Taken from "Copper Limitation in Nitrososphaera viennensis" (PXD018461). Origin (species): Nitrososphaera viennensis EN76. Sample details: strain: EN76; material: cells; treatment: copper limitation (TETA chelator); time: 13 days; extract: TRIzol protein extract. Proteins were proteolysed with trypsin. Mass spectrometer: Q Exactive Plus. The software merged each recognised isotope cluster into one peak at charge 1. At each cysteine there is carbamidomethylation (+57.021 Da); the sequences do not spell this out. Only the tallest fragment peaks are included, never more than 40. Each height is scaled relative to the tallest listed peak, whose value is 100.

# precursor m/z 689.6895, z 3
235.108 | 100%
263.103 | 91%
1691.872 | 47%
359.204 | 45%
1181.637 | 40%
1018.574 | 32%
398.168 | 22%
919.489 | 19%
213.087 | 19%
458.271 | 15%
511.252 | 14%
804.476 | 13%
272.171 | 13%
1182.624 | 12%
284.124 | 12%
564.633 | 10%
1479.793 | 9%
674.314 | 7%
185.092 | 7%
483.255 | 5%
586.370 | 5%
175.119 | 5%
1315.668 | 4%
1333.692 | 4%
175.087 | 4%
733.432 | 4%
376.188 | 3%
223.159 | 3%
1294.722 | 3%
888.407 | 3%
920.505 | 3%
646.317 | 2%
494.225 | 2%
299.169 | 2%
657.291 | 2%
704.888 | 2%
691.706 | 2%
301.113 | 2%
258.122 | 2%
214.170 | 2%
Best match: DFIPDANLYVDAFKVPSR
Confidence in the match: 0.99
Modified residues: none | Chemical formula: C96H143N23O28 | Precursor mass error: -0.3 ppm | Explained intensity: 89% | Cleavages seen: 14 of 17 | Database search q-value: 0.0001 | Order not fixed by the main ion series: D1-F2, P4-D5, P16-S17
Peak annotations: y1 +R 175.12 | y3 +PS 359.20 | y4 +V 458.27 | y5 +K 586.37 | y6 +F 733.43 | y7 +A 804.48 | y8 +D 919.49 | y9 +V 1018.57 | y10 +Y 1181.64 | y11 +L 1294.72 | y12^2+ +N 704.89 | y13 +A 1479.79 | y15 +PD 1691.87 | y15^3+ 564.63 | b2 +DF 263.10 | b3 +I 376.19 | a2 235.11 | internal PS 185.09 | internal PD 213.09 | internal PDA 284.12 | internal ANL 299.17 | internal DAN 301.11 | internal PDAN 398.17 | internal PDANL 511.25 | internal PDANLY 674.31